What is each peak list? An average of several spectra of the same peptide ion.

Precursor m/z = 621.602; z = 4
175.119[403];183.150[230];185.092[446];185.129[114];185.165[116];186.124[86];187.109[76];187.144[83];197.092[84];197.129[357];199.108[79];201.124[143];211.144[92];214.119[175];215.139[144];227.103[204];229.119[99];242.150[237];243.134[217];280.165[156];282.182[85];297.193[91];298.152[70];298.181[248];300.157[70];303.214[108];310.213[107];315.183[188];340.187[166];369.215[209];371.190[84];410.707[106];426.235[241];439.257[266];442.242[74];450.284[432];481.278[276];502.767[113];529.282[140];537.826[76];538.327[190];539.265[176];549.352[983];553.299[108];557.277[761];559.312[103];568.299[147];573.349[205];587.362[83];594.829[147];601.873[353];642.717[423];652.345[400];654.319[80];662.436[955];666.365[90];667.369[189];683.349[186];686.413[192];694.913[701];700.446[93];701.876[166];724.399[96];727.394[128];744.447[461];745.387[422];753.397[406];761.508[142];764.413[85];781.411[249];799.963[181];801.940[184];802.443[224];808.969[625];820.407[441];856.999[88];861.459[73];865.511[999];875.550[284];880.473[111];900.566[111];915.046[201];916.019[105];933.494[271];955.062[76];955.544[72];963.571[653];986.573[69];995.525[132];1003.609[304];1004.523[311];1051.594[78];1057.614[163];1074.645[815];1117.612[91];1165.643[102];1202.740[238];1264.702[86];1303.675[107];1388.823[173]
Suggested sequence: SPIAGMPVLEVWKAQN(deam)VIVFKR
Match confidence: fairly high, 90%
Not ruled out: SPIAGMPVLEVWKAQ(deam)NVIVFKR, very low, 5%
Monoisotopic mass: 2482.3770 Da
What each peak is (best match): y4+ (549.352), y5+ (662.436), b6+ (557.277), b2+ (185.092), y3+ (450.284), b8+ (753.397), y1+ (175.119), PVLE internal (439.257), b3+ (298.181), b5+ (426.235), IAG internal (242.150), b4+ (369.215), PVLEV internal (538.327), b6-H2O+ (539.265), b3-H2O+ (280.165), y6+ (761.508), a6+ (529.282), b10+ (995.525), y2+ (303.214), PVL internal (310.213), PVLEVW internal (724.399), y14-H2O++ (856.999), PIA internal (282.182), y16-H2O++ (955.062), y16-NH3++ (955.544)

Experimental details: Biological source: Escherichia coli. Fragmented by HCD.